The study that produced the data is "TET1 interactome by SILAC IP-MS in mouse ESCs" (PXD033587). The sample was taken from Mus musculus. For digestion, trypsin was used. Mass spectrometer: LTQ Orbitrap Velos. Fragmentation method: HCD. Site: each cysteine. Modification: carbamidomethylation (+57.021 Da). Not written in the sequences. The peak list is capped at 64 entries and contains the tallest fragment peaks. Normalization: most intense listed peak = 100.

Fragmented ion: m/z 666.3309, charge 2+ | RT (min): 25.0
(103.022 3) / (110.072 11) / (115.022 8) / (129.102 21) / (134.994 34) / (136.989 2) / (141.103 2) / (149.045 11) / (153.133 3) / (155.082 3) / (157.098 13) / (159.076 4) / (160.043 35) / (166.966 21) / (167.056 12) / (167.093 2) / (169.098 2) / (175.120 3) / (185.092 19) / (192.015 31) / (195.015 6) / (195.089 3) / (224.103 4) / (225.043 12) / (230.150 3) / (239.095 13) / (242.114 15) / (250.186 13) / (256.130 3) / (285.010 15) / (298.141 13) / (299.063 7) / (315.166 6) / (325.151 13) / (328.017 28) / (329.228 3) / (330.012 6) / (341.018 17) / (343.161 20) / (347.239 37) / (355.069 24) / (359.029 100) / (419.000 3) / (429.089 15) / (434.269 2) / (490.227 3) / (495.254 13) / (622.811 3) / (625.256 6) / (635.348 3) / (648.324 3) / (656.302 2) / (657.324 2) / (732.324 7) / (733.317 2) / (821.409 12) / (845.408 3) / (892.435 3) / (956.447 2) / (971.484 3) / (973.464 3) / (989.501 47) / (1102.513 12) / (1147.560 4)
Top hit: TKEQINQGEER (0.90)
Modifications: none; Elemental formula: C53H90N18O22; Precursor mass error: -0.3 ppm; Bond coverage: 6 of 10; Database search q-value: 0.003; Observed mass: 1330.647 Da; Residues the ladder does not order: T1-K2, N6-Q7, G8-E10
Peak annotations: 175.12: y1 | 230.15: b2 | 490.23: y4 | 657.32: precursor-H2O(2+) | 732.32: y6 | 845.41: y7 | 956.45: y8-NH3 | 973.46: y8 | 1102.51: y9